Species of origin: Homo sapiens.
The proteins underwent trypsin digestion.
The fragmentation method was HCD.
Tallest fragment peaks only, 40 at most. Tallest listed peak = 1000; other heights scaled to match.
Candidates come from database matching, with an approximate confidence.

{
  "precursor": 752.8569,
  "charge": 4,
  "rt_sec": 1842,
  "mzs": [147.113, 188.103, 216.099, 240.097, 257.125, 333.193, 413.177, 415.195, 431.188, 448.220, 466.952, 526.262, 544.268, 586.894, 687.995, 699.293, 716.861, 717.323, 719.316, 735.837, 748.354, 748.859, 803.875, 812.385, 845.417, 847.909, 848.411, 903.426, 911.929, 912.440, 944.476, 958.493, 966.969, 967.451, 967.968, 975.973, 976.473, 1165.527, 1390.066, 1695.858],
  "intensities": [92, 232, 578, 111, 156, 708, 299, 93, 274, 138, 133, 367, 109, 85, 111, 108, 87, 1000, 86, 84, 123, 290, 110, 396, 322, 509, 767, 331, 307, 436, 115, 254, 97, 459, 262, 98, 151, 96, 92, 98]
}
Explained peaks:
717.323 y6
848.411 y15^2+i
333.193 y2
216.099 b2
847.909 y15^2
967.451 y17-NH3^2
812.385 y14^2
526.262 b5-H2O
903.426 y16-NH3^2
845.417 y7
911.929 y16^2
413.177 b4-H2O
431.188 b4
958.493 y8
188.103 a2
257.125 QQ internal
976.473 y17^2+i
448.220 y3
748.354 y13^2
803.875 y14-NH3^2
544.268 b5
975.973 y17^2
966.969 y17-H2O^2
415.195 GTQQ internal
147.113 y1
Possible peptides:
1. NTNTINNGTQQQAQSM(ox)TTTIKPGDDWK (0.99)
Modified residues: oxidation on M16
Formula: C123H198N38O48S
Theoretical neutral mass: 3007.3941 Da
Precursor error: +1.4 ppm
Intensity explained: 78%
Bond coverage: 14 of 26
Protein: Probable ATP-dependent RNA helicase DDX6 (DDX6, P26196)
Taxon: Homo sapiens
Measured neutral mass: 3007.398 Da